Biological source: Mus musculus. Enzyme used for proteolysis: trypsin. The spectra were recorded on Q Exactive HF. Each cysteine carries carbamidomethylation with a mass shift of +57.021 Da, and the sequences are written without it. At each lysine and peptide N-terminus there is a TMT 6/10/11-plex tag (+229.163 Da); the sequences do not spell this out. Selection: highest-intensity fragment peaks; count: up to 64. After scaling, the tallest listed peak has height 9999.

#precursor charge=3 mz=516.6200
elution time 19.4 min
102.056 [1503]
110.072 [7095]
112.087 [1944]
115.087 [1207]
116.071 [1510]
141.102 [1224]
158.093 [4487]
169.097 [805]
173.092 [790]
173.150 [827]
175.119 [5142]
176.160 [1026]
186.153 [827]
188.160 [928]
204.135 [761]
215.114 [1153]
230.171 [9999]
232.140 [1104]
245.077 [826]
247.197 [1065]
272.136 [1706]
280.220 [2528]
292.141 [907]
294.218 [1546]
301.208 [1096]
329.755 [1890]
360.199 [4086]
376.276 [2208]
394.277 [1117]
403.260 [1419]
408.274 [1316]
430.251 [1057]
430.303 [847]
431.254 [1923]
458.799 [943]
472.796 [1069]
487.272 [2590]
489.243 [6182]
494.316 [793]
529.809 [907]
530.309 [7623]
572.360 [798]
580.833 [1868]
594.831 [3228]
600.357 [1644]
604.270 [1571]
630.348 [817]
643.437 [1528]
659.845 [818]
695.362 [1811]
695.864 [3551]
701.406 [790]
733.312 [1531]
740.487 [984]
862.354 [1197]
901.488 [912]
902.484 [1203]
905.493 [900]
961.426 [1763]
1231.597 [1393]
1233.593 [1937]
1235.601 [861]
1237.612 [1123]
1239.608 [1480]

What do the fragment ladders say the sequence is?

The precursor is at m/z 516.6200, its charge is 3+, and its neutral mass is 1546.838 Da.

y ladder (C-terminus first), start = water + proton (19.018):
y1 175.119: +156.101 = R
y2 232.140: +57.021 = G
y ion 360.199: +128.059 = a gap (could be Q, or A + G, in either order)
y ion 489.243: +129.044 = E
y ion 604.270: +115.027 = D
y ion 733.312: +129.042 = E
y ion 862.354: +129.042 = E
y ion 961.426: +99.072 = V
Mass difference, last y ion to MH+: 586.42 = K(+229.16) with the terminal +229.16

Reading, N- to C-terminus: KVEEDE[128.059 Da]GR (unresolved stretches are given as masses).

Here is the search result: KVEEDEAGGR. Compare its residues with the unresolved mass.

128.059 Da is AG, whose residues add up to 128.059.
Peptide mass: 1546.836 Da (calculated).

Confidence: 99%
Peaks accounted for: {"y1": 175.12, "y2": 232.14, "y4": 360.20, "y5": 489.24, "y6": 604.27, "y7": 733.31, "y8": 862.35, "y9": 961.43, "b1 2+": 294.22, "b3 2+": 408.27, "b4 2+": 472.80, "b5 2+": 530.31, "b6 2+": 594.83, "b7 2+": 630.35, "y1-NH3": 158.09, "y2-NH3": 215.11, "y3-NH3": 272.14, "immonium E": 102.06, "immonium R-NH3": 112.09, "cleaved tag": 230.17}